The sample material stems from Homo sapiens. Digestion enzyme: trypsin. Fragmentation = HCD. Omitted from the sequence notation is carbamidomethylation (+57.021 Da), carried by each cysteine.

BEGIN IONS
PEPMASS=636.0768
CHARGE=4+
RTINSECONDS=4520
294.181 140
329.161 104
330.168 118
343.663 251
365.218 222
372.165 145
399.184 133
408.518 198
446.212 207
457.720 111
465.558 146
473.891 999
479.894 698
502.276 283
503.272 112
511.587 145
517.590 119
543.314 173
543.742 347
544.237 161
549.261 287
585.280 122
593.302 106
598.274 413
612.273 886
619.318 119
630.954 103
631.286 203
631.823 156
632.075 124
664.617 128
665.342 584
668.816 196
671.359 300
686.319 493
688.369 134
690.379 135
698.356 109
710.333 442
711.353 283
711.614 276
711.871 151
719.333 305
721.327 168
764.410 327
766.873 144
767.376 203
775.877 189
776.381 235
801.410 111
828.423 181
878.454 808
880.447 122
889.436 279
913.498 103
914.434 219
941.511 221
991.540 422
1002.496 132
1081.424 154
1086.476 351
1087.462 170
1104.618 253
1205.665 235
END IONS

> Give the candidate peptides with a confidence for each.
(carb)-MRFAHIDGDHLTLLNVYHAFK
ID confidence: almost certain

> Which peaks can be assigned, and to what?
b10++ 612.273 | y7 878.454 | b12+++ 479.894 | y5 665.342 | b5 686.319 | b12-H2O++ 710.333 | y8 991.540 | b9 1086.476 | b9++ 543.742 | y6 764.410 | b12++ 719.333 | b4 549.261 | y4 502.276 | b15++ 889.436 | y9 1104.618 | b5++ 343.663 | y10 1205.665 | b13++ isotope 776.381 | y3 365.218 | b7 914.434 | b11+++ 446.212 | b13-NH3++ 767.376 | b10+++ 408.518 | b11++ 668.816 | b13++ 775.877 | precursor-NH3++++ 631.823 | internal YHA 372.165 | b13-H2O++ 766.873 | y2 294.181 | precursor-NH3++++ isotope 632.075 | b15-H2O++ 880.447 | b13+++ 517.590 | b7++ 457.720 | b15+++ 593.302

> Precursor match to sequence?
The expected m/z is 636.0759, making the error +1.3 ppm.

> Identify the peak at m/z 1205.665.
Ion: y10. m/z: 1205.665. Corresponds to the last 10 residues (TLLNVYHAFK), charge 1+.

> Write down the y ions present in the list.
y2, y3, y4, y5, y6, y7, y8, y9 and y10.